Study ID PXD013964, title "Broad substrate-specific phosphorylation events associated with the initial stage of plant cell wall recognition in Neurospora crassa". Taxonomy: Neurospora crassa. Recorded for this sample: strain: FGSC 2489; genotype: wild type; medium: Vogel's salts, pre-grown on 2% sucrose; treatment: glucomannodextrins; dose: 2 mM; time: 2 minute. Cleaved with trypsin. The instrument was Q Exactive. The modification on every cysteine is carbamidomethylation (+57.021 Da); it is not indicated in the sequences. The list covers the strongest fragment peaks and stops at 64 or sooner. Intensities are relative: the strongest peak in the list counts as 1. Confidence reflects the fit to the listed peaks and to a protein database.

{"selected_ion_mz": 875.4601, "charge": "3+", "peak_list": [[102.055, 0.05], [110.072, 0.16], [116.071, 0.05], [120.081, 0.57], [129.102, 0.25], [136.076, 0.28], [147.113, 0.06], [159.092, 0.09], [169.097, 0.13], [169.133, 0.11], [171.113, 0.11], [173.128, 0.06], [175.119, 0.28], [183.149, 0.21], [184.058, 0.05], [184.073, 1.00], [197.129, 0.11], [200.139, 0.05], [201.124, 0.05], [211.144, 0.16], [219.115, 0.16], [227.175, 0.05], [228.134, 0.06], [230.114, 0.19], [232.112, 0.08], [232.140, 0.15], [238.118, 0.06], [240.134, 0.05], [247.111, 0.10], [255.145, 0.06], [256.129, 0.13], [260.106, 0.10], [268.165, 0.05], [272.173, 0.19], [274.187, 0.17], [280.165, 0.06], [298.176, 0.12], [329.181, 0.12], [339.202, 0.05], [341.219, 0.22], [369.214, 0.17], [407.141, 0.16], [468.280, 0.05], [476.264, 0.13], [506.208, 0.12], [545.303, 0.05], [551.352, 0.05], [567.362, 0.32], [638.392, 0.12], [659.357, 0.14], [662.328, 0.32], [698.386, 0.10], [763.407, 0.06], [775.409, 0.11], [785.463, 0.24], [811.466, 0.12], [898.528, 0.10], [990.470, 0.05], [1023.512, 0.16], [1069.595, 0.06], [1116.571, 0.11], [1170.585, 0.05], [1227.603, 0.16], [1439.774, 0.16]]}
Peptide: TQVAAAGVLLAECLGFFTIGEMIGR
Match probability: 0.99
Mods: only the fixed ones; Matched intensity: 31%; Bonds covered: 12 of 24; Source protein: ATP synthase subunit G (NCU00644, Q7SI08); Protein positions: 148-172; Taxon: Neurospora crassa; Observed mass: 2623.358 Da; Order not fixed by the main ion series: T1-Q2, A4-V8, L10-L14, F17-T18, G20-E21, M22-I23
Fragment ions: {"120.081": "immonium F", "662.328": "y6", "175.119": "y1", "341.219": "int AGVL", "230.114": "b2", "1023.512": "y9", "1227.603": "y11", "232.140": "y2", "476.264": "y4", "329.181": "b3", "811.466": "b9", "775.409": "y7", "698.386": "b8", "228.134": "int AGV", "102.055": "immonium E", "1170.585": "y10"}